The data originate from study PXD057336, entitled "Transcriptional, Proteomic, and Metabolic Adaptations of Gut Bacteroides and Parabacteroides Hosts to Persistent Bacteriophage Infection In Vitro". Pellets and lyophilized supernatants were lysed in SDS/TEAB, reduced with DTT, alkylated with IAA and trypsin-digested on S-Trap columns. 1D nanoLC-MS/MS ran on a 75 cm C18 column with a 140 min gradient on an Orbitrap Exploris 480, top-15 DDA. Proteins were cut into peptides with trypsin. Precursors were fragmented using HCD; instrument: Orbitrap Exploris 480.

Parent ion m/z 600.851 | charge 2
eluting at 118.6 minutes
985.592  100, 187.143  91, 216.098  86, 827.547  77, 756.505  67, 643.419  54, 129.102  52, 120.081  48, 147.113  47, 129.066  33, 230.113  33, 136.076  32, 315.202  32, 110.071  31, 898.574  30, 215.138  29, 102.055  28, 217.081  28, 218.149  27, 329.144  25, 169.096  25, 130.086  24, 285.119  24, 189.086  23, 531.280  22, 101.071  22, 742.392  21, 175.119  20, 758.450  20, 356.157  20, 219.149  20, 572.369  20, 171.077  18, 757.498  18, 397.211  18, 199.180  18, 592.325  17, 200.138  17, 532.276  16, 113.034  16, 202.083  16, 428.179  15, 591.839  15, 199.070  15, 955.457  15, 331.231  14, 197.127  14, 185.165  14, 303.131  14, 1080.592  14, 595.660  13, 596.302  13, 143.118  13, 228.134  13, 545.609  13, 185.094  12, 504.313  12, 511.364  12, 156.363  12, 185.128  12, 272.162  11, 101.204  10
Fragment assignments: 101.071 -> Q immonium, 129.102 -> y1-H2O, 130.086 -> y1-NH3, 147.113 -> y1, 199.070 -> b2-NH3, 200.138 -> y2-H2O, 216.098 -> b2, 218.149 -> y2, 230.113 -> internal-SAA, 285.119 -> b3-H2O, 303.131 -> b3, 331.231 -> y3, 356.157 -> b4-H2O, 428.179 -> b5-NH3, 572.369 -> y5, 591.839 -> precursor-H2O^2+, 643.419 -> y6, 756.505 -> y7, 827.547 -> y8, 898.574 -> y9, 985.592 -> y10
Best hit: TNSAALAQILAK (prob. 99%)
Chemical formula: C52H93N15O17; Calculated monoisotopic mass: 1199.6874 Da; Explained intensity: 47%; Neutral mass: 1199.687 Da